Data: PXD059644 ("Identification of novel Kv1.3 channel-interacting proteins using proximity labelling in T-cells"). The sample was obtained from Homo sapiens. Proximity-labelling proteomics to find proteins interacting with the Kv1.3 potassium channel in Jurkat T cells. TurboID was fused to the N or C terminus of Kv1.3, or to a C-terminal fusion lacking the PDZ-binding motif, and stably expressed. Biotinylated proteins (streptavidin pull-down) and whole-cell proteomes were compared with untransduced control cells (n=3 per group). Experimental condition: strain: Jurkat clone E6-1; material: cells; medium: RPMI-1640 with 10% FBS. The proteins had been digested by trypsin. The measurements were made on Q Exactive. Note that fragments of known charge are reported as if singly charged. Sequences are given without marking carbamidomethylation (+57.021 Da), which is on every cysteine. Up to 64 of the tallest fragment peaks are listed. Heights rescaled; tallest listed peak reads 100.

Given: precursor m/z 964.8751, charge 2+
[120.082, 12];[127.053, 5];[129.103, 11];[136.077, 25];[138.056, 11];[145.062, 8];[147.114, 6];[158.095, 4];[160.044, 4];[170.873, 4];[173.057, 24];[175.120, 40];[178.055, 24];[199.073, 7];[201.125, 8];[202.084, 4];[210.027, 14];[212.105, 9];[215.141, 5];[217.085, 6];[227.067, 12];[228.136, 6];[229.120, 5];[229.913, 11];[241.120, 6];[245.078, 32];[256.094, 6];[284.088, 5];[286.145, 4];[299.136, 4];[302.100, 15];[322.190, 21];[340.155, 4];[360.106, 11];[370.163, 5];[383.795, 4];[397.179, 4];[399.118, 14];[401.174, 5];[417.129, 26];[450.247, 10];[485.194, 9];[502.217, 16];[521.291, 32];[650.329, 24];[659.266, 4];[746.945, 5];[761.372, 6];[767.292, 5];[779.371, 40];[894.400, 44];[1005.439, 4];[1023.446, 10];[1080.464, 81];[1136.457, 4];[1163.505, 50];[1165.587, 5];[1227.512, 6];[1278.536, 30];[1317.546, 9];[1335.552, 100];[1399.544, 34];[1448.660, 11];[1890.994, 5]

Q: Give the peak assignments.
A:
120.082: imm F
145.062: a2
158.095: y1-NH3
173.057: b2
175.120: y1
201.125: internal-DL-CO
217.085: internal-DE-CO
227.067: internal-DE-H2O
229.120: internal-DL
245.078: internal-DE
284.088: b3-H2O
302.100: b3
322.190: y2
360.106: internal-DED
399.118: b4-H2O
417.129: b4
450.247: y3
521.291: y4
650.329: y5
761.372: y6-H2O
779.371: y6
894.400: y7
1005.439: y8-H2O
1023.446: y8
1080.464: y9
1163.505: y10-CH4SO
1227.512: y10
1278.536: y11-CH4SO
1335.552: y12-CH4SO
1399.544: y12

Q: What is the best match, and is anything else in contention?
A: GDEDLGDM[+15.9949]GEDEEAQFR
Conf.: 99%
Close rivals: -

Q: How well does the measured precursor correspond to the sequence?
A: The m/z should be 964.8762 in theory, so the error is -1.1 ppm.

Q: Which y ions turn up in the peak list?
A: y1, y2, y3, y4, y5, y6, y7, y8, y9, y10 and y12.

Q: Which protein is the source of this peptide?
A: EF-hand calcium-binding domain-containing protein 4B (CRACR2A, Q9BSW2), residues 145 to 161.

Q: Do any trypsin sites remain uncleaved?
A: It has none.